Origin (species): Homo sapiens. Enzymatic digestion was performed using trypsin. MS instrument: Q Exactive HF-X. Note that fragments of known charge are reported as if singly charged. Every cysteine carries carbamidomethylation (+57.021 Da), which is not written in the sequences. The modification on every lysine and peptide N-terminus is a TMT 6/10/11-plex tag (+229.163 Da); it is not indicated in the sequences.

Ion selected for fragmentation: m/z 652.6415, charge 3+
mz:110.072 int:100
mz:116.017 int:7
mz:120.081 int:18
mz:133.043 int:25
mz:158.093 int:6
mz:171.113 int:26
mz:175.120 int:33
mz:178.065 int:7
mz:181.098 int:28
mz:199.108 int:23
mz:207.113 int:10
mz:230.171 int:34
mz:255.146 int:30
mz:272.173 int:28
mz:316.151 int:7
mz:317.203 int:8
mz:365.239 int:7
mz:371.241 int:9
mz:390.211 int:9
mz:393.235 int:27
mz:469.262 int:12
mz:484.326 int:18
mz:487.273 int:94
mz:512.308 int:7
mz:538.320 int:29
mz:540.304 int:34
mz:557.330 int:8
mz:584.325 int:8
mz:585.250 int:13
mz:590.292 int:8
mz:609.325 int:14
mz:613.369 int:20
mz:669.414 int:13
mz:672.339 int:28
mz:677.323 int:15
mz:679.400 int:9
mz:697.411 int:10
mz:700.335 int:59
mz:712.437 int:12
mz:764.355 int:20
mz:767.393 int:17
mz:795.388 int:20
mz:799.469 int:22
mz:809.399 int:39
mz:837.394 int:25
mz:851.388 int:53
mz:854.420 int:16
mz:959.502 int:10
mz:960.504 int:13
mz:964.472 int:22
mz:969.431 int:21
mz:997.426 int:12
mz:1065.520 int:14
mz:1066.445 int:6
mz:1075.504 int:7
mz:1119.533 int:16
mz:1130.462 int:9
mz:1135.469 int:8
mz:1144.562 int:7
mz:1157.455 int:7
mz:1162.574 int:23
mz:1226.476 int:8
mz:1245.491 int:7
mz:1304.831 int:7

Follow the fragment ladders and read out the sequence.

Charge 3+ and m/z 652.6415 put the neutral mass of the precursor at 1954.903 Da.

y series, C-terminal end first, starting from the mass of water plus a proton (19.018):
y1 175.120: +156.102 = R
y2 272.173: +97.053 = P
y3 371.241: +99.068 = V
y4 484.326: +113.085 = L/I
y5 613.369: +129.043 = E
y6 712.437: +99.068 = V
y7 799.469: +87.032 = S
y8 959.502: +160.033 = C(+57.02)
y9 1119.533: +160.031 = C(+57.02)
Difference between MH+ and the last y ion: 836.38 = residues left unassigned

b series, reading in from the N-terminus, initial value a proton (1.007):
b1 393.235: +392.228 = Y with the terminal +229.16
b2 540.304: +147.069 = F
b3 700.335: +160.031 = C(+57.02)
b4 837.394: +137.059 = H
b5 997.426: +160.032 = C(+57.02)
b6 1157.455: +160.029 = C(+57.02)

YFCHCCSVEIVPR matches; calculated mass 1954.905 Da. Note that the steps do not separate L from I.

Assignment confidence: confident, 99%
Fragment matches: 175.120 (y1 +R) | 272.173 (y2 +P) | 371.241 (y3 +V) | 484.326 (y4 +I) | 613.369 (y5 +E) | 712.437 (y6 +V) | 799.469 (y7 +S) | 959.502 (y8 +C) | 1119.533 (y9 +C) | 393.235 (b1 +Y) | 540.304 (b2 +F) | 700.335 (b3 +C) | 837.394 (b4 +H) | 997.426 (b5 +C) | 1157.455 (b6 +C) | 158.093 (y1-NH3) | 255.146 (y2-NH3) | 1226.476 (b7-H2O) | 365.239 (a1) | 512.308 (a2) | 672.339 (a3) | 809.399 (a4) | 969.431 (a5) | 316.151 (int(SVE)) | 110.072 (H immonium) | 120.081 (F immonium) | 133.043 (C(cam) immonium) | 230.171 (tag ion)